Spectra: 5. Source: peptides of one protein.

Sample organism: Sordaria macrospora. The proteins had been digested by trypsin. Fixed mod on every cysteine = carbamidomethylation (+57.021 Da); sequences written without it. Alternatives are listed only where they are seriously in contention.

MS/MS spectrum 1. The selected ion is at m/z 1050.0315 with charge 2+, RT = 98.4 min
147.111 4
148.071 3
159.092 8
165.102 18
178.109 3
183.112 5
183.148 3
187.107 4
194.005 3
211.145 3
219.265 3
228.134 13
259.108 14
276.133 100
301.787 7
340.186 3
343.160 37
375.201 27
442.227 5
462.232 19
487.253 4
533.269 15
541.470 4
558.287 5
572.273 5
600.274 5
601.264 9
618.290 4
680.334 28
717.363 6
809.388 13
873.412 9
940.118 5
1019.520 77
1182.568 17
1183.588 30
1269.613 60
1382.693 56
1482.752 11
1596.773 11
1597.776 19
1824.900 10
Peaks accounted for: b2+ 276.133, y8+ 1019.520, y10+ 1269.613, y11+ 1382.693, VQD internal 343.160, y5+ 680.334, b3+ 375.201, y3+ 462.232, y13+ 13C 1597.776, y9+ 1182.568, y4+ 533.269, b2-NH3+ 259.108, QV internal 228.134, y6+ 809.388, y13+ 1596.773, b5-NH3+ 601.264, W immonium 159.092, b6+ 717.363, VQDV internal 442.227, PIEFA internal 558.287, b5-H2O+ 600.274, y1+ 147.111, b5+ 618.290, PIEF internal 487.253, PI-CO internal 183.148, PIE internal 340.186, PI internal 211.145
Sequence: FQVQDVISYPIEFAWEK
Probability correct: 0.99

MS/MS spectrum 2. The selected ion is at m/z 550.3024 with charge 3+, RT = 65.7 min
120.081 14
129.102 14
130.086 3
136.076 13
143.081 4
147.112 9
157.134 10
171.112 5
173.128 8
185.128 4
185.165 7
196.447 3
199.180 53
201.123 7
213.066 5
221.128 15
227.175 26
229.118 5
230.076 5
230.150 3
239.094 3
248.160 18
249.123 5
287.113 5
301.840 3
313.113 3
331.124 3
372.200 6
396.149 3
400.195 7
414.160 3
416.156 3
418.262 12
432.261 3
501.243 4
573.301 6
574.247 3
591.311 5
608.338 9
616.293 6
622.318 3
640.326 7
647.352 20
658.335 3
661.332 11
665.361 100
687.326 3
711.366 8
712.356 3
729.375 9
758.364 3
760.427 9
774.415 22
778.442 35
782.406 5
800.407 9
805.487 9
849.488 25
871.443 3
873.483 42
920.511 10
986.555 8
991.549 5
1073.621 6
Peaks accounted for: y6+ 665.361, a2+ 199.180, y7+ 778.442, b2+ 227.175, y8+ 849.488, y6-H2O+ 647.352, y2+ 248.160, y1-H2O+ 129.102, y4+ 418.262, AL-CO internal 157.134, y9+ 920.511, y7-H2O+ 760.427, b7+ 729.375, b8+ 800.407, y1+ 147.112, y5+ 608.338, b7-H2O+ 711.366, b6-H2O+ 640.326, y4-NH3++ 201.123, y10+ 991.549, y5-NH3+ 591.311, ND internal 230.076, b8-H2O+ 782.406, LG internal 171.112, AL internal 185.128, AA internal 143.081, NDT-H2O internal 313.113, NDT internal 331.124, b6+ 658.335, b7-NH3+ 712.356, y1-NH3+ 130.086, y2-H2O+ 230.150, b9+ 871.443
Sequence: LINDTTAAALGW(kyn)GITK
Probability correct: 0.90

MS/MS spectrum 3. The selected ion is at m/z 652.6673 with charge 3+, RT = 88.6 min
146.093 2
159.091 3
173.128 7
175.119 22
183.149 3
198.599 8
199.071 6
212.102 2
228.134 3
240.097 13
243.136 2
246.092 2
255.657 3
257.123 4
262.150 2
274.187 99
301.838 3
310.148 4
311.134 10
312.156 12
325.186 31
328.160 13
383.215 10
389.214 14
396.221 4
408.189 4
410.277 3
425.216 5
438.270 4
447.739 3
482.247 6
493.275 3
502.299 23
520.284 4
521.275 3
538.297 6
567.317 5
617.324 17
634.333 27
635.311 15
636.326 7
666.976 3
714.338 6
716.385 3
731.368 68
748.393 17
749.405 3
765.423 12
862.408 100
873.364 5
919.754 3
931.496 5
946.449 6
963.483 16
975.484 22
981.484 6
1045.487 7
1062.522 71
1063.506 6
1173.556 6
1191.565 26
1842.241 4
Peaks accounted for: y7+ 862.408, y2+ 274.187, y9+ 1062.522, y6+ 731.368, PLN internal 325.186, b6-H2O+ 634.333, y10+ 1191.565, y4+ 502.299, y8+ 975.484, y1+ 175.119, y5+ 617.324, b7-NH3+ 748.393, b9-H2O+ 963.483, b6-NH3+ 635.311, y3+ 389.214, b2-NH3+ 240.097, b3+ 328.160, b7+ 765.423, b3-NH3+ 311.134, y9-NH3+ 1045.487, b5+ 538.297, y10-H2O+ 1173.556, y6-NH3+ 714.338, PLNIE internal 567.317, b4+ 425.216, b5-H2O+ 520.284, b3-H2O+ 310.148, b2+ 257.123, APLN internal 396.221, b4-NH3+ 408.189, PLNI internal 438.270, b5-NH3+ 521.275, LN internal 228.134, MN internal 246.092, y4-NH3++ 243.136
Sequence: QQAPLNIESLMNDIDVR
Probability correct: 0.99

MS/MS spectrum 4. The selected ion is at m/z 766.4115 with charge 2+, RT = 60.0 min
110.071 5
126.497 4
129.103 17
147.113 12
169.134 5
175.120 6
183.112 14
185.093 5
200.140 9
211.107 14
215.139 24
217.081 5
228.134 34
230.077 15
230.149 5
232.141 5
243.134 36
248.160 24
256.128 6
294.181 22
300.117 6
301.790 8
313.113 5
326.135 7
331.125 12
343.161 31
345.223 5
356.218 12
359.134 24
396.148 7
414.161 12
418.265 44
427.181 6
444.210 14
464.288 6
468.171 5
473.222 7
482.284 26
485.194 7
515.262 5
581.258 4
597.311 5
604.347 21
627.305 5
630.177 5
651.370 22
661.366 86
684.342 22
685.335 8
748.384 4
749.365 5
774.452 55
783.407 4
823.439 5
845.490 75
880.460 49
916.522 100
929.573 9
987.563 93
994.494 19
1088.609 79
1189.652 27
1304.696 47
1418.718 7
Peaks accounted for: y9+ 916.522, y10+ 987.563, y6+ 661.366, y11+ 1088.609, y8+ 845.490, y7+ 774.452, y13+ 1304.696, y4+ 418.265, b2+ 228.134, b3+ 343.161, y12+ 1189.652, IT internal 215.139, y2+ 248.160, y5+ 604.347, y1-H2O+ 129.103, ND internal 230.077, b2-NH3+ 211.107, b4+ 444.210, NDT internal 331.125, y1+ 147.113, a2+ 200.140, y14+ 1418.718, b3-NH3+ 326.135, b4-NH3+ 427.181, y2-H2O+ 230.149, NDT-H2O internal 313.113, DT internal 217.081
Sequence: INDTTAAALGWGITK
Probability correct: 0.99

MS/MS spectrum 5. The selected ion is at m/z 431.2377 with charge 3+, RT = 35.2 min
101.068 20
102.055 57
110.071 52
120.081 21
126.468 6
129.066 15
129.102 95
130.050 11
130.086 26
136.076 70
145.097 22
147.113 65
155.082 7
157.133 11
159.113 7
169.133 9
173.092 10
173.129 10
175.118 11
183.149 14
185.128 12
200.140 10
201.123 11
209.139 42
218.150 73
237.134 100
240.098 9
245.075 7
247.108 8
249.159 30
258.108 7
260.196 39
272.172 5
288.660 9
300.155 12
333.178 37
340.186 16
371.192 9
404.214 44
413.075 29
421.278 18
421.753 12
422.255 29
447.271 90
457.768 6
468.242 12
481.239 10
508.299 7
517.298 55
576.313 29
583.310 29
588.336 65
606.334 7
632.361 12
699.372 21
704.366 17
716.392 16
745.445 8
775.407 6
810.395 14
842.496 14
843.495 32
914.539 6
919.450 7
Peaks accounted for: b2+ 237.134, y1-H2O+ 129.102, b4+ 447.271, y2+ 218.150, y1+ 147.113, y6+ 588.336, E immonium 102.055, y5+ 517.298, H immonium 110.071, y4+ 404.214, a2+ 209.139, y3+ 333.178, b5+ 576.313, y1-NH3+ 130.086, y7-NH3+ 699.372, b6+ 704.366, y7+ 716.392, PLE internal 340.186, AL internal 185.128, LAD internal 300.155, PLEQ internal 468.242, y2-NH3+ 201.123, AL-CO internal 157.133, y2-H2O+ 200.140, EQ-H2O internal 240.098, b5++ 288.660, LEQ internal 371.192, EQ internal 258.108, b7+ 775.407
Sequence: HVPLEQALADAK
Probability correct: 0.99

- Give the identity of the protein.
  Heat shock protein Hsp88 (SMACR_01721, A0A8S8ZYJ1).

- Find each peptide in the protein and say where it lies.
  LINDTTAAALGWGITK (169-184), INDTTAAALGWGITK (170-184), QQAPLNIESLMNDIDVR (280-296), HVPLEQALADAK (316-327), FQVQDVISYPIEFAWEK (390-406).

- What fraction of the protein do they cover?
  62 of the 707 residues, or 9%.